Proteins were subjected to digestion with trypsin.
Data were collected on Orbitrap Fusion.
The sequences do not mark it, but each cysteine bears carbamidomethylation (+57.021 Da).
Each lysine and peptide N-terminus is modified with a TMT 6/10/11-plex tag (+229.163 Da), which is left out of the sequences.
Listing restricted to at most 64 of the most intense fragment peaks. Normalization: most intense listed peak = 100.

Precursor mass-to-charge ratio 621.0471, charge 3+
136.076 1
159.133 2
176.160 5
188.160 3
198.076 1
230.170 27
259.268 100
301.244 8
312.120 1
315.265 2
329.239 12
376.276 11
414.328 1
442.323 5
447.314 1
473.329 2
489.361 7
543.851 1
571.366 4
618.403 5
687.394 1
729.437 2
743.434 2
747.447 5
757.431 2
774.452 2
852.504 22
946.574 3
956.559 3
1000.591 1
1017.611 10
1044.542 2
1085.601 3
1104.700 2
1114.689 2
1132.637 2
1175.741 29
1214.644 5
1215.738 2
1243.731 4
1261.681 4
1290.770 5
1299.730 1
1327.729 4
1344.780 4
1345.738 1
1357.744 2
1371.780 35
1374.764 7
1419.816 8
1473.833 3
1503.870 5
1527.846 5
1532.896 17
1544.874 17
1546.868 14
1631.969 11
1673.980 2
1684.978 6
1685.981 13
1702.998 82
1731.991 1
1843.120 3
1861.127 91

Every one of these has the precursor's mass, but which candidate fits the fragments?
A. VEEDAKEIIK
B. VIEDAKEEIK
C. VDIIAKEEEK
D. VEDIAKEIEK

B, which is VIEDAKEEIK. Looking at matched b and y ions, we get 5 for A, 16 for B, 4 for C and 11 for D.

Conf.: very high, 99%
Peaks accounted for: 376.276 (y1); 489.361 (y2); 618.403 (y3); 747.447 (y4); 1104.700 (y5); 1175.741 (y6); 1290.770 (y7); 1419.816 (y8); 1532.896 (y9); 329.239 (b1); 442.323 (b2); 571.366 (b3); 757.431 (b5); 1114.689 (b6); 1243.731 (b7); 743.434 (b9^2); 729.437 (y4-H2O); 543.851 (y5-H2O^2); 301.244 (a1); 414.328 (a2); 1215.738 (a7); 1861.127 (prec); 687.394 (int AKEE); 230.170 (whole tag)